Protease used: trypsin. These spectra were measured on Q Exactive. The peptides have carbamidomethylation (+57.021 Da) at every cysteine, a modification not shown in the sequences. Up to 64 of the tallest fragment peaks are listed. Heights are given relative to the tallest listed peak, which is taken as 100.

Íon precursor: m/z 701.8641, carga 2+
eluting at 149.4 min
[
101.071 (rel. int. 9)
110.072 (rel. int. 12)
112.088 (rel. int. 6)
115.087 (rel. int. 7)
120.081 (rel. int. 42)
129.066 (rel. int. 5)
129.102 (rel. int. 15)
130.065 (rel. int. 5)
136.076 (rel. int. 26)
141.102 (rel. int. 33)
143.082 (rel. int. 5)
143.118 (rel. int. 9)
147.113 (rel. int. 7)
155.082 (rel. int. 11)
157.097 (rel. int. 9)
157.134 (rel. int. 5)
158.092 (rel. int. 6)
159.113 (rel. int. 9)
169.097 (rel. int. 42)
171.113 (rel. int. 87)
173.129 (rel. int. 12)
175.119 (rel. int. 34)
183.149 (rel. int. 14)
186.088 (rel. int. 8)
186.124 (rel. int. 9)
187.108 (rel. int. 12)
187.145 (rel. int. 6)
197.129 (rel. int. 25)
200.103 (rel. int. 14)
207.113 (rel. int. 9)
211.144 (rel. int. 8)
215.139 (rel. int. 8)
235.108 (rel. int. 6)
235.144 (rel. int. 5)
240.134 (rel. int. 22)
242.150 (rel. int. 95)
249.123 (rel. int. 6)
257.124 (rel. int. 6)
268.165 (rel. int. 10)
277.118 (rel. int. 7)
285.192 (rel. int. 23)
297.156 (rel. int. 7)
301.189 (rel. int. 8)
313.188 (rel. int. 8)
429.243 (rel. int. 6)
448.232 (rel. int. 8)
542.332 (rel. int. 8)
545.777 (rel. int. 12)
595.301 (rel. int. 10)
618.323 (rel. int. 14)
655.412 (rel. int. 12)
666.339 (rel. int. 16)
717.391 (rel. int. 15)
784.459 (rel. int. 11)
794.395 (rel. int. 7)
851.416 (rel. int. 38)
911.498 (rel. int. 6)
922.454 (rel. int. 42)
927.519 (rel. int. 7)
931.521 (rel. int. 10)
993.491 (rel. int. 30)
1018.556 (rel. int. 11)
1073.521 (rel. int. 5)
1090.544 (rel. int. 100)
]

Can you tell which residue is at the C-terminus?
Arginine, i.e. R.

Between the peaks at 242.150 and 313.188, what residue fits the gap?
The step is 71.038; alanine (A) has residue mass 71.037 and matches it.

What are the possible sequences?
1) IGAAPAAGQAFSWR | firm

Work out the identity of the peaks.
| m/z | ion |
|---|---|
| 175.119 | y1 +R |
| 448.232 | y3 +SW |
| 595.301 | y4 +F |
| 666.339 | y5 +A |
| 794.395 | y6 +Q |
| 851.416 | y7 +G |
| 922.454 | y8 +A |
| 993.491 | y9 +A |
| 1090.544 | y10 +P |
| 545.777 | y10++ |
| 171.113 | b2 +IG |
| 242.150 | b3 +A |
| 313.188 | b4 +A |
| 158.092 | y1-NH3 |
| 1073.521 | y10-NH3 |
| 143.118 | a2 |
| 285.192 | a4 |
| 115.087 | internal AA-CO |
| 129.066 | internal GA |
| 141.102 | internal AP-CO |
| 143.082 | internal AA |
| 169.097 | internal AP |
| 186.088 | internal GQ |
| 200.103 | internal QA |
| 207.113 | internal FS-CO |
| 235.108 | internal FS |
| 240.134 | internal AAP |
| 257.124 | internal AGQ |
| 297.156 | internal GAAP |
| 101.071 | imm(Q) |
| 112.088 | imm(R-NH3) |
| 120.081 | imm(F) |